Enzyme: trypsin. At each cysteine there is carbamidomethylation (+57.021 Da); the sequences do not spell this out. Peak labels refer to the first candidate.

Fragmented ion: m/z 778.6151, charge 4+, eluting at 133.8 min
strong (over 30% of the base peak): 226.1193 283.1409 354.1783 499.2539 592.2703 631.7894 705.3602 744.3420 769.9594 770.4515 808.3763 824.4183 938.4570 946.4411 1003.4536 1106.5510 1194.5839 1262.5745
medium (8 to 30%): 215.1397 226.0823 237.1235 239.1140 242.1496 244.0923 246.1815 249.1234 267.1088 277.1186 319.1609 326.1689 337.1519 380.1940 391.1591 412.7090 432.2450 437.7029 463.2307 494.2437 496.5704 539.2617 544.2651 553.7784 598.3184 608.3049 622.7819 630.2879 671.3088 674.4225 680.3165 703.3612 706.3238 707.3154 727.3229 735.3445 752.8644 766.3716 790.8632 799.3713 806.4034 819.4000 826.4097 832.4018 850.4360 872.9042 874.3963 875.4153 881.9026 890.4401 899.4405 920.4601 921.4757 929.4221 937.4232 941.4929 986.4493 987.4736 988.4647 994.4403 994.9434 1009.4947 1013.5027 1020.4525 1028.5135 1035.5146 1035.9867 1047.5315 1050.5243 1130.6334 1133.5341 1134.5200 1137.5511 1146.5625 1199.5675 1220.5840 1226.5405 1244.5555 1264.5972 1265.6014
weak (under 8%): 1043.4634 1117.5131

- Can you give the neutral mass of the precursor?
  Using (m/z − 1.00728) × 4, the mass is 3110.431 Da.

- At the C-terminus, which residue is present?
  Threonine, i.e. T.

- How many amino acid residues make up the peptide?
  A total of 26 residues.

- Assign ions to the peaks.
  y4 499.25 | y5 598.32 | y7 824.42 | y7^2 412.71 | y8 938.46 | y9 1009.49 | y10 1106.55 | y10^2 553.78 | y11 1220.58 | b6 766.37 | b8 986.45 | b9 1133.53 | b10 1262.57 | b10^2 631.79 | b11^2 680.32 | b12^2 744.34 | b12^3 496.57 | b13^2 808.38 | b13^3 539.26 | b14^2 881.90 | b15^2 946.44 | b16^2 1003.45 | y7-H2O 806.40 | y8-H2O 920.46 | b10-H2O 1244.56 | b10-H2O^2 622.78 | b11-H2O^2 671.31 | b12-H2O^2 735.34 | b13-H2O^2 799.37 | b14-H2O^2 872.90 | b15-H2O^2 937.42 | b16-H2O^2 994.44 | b16-NH3^2 994.94 | b17-NH3^2 1043.46 | a2 215.14 | EN-H2O internal 226.08 | PQ internal 226.12 | EH-CO internal 239.11 | EN internal 244.09 | FE-CO internal 249.12 | EH internal 267.11 | FE internal 277.12 | NPA internal 283.14 | PEV internal 326.17 | PQQ internal 354.18 | HEL internal 380.19 | FEN internal 391.16 | PEVH internal 463.23 | PEVHE internal 592.27 | PANPEV internal 608.30 | PQQFE internal 630.29 | PEVHEL internal 705.36

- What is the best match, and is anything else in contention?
  ELKEEHGYFEPQQFENPANPEVHELT
Posterior probability: 99%